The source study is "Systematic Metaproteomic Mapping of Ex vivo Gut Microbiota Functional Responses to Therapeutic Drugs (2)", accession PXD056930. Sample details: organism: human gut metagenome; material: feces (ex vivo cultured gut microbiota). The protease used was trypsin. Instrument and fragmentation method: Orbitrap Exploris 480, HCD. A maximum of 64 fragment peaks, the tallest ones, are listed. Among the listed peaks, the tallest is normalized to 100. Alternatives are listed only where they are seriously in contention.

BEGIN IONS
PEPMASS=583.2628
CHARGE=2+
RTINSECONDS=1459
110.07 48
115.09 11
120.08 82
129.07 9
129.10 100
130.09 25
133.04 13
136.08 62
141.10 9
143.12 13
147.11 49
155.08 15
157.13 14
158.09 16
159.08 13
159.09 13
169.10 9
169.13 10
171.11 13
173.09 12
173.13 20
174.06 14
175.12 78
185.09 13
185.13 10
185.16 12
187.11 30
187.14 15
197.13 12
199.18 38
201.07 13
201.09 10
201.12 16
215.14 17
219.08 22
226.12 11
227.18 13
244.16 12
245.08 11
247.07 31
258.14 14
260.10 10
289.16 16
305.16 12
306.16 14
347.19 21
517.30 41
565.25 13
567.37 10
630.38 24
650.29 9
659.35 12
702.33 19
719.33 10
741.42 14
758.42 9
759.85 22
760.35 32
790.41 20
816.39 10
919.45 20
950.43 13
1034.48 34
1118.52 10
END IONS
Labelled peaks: {"129.10": "y1-H2O", "147.11": "y1", "517.30": "y5", "1034.48": "y9", "247.07": "b2", "130.09": "y1-NH3", "630.38": "y6", "219.08": "a2", "347.19": "y3", "919.45": "y8", "790.41": "y7", "258.14": "y2-H2O", "133.04": "C(cam) immonium"}
Best hit: MDEC[Carbamidomethyl]LGLAEK [99%]
Mods: carbamidomethylation on C4
Elemental formula: C47H80N12O18S2
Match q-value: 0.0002
Precursor neutral mass: 1164.511 Da
Stretches of unproven order: G6-L7, A8-E9